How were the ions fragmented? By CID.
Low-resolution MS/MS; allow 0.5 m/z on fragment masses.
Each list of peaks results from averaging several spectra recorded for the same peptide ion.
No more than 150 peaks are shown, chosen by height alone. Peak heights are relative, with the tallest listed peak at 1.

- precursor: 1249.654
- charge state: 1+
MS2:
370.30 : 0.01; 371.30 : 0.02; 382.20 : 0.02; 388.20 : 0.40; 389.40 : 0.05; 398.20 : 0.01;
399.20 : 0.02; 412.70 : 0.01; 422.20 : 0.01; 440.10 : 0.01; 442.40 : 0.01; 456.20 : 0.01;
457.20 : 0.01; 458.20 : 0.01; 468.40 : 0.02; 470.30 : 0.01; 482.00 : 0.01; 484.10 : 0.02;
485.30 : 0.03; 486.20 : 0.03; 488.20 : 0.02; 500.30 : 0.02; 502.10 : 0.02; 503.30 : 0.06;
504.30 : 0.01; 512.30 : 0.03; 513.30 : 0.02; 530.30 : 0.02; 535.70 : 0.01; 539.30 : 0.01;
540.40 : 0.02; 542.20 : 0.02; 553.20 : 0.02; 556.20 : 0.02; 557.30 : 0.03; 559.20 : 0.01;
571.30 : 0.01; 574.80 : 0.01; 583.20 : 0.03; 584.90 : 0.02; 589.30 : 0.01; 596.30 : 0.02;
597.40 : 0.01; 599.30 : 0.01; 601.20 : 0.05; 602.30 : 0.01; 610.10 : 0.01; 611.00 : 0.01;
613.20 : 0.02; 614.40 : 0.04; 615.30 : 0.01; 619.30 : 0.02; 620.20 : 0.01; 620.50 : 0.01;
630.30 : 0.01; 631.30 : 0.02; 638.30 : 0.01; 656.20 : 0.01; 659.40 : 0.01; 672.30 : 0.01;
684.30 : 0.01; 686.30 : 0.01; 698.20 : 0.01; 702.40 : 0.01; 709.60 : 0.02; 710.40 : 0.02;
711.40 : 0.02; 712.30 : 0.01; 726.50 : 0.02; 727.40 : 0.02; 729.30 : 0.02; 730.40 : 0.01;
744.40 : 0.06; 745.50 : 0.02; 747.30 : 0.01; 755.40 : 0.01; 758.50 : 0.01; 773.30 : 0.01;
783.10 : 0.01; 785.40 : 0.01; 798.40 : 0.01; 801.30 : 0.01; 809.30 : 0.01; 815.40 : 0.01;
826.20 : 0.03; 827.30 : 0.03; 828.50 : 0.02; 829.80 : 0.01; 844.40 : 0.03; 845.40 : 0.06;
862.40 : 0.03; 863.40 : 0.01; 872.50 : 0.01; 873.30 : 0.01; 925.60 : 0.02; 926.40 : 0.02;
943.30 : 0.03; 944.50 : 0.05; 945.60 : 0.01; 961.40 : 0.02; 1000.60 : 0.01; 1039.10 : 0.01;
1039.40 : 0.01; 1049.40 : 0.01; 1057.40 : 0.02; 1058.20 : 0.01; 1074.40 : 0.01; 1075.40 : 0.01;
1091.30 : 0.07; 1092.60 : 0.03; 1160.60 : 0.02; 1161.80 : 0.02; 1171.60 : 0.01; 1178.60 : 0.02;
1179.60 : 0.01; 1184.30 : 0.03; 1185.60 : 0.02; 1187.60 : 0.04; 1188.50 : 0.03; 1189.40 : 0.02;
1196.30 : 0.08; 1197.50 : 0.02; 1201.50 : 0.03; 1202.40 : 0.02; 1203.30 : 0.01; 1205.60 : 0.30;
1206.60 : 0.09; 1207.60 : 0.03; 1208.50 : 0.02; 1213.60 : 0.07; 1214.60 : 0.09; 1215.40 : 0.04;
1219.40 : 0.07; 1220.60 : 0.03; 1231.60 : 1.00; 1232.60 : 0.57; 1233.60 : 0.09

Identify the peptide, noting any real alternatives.
ASFVTLQDVGGR (almost certain)

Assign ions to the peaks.
  388.20 y(4)
  389.40 y(4)+i
  631.30 y(6)
  744.40 y(7)
  745.50 y(7)+i
  844.40 b(8)-H2O
  1231.60 precursor-H2O